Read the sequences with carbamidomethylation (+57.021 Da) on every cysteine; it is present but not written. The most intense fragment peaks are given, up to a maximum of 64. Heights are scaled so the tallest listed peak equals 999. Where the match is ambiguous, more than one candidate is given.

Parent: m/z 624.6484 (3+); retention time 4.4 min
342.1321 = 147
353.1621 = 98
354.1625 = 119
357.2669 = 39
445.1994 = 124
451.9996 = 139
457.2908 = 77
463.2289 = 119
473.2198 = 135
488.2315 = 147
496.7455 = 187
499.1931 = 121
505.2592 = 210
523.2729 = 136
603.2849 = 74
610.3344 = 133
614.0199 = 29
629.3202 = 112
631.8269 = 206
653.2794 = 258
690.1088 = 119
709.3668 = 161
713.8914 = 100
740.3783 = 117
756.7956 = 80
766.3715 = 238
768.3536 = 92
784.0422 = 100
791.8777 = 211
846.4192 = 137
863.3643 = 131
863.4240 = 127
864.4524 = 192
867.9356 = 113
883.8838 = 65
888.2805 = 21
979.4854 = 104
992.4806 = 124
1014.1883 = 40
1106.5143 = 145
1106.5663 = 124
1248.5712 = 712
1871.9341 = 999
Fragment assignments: y4 (523.2729), y6 (709.3668), y8 (863.4240), y10 (1106.5663), y11^2 (610.3344), y15^2 (867.9356), b3 (353.1621), b5 (653.2794), b6 (766.3715), b8^2 (505.2592), b11^2 (631.8269), y8-17 (846.4192), b8-17 (992.4806), b8-17^2 (496.7455), parent (1871.9341)
ID: HNTHYIKDPGVSGYQR
Conf.: 90%
PTMs: none | Chemical formula: C82H122N26O25 | Monoisotopic mass: 1870.9074 Da | Precursor error: +8.5 ppm | Protein match: EF-hand calcium-binding domain-containing protein 5 (Efcab5, A0JP43) | Position in protein: 33-48 | Measured neutral mass: 1870.923 Da | Residues whose order the peaks leave open: N2-T3, H4-Y5, K7-D8, P9-G10, G13-R16

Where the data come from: Biological source: Mus musculus. Sample details: method: nanoLC-MS/MS, timsTOF Pro. Proteolysis was carried out with trypsin.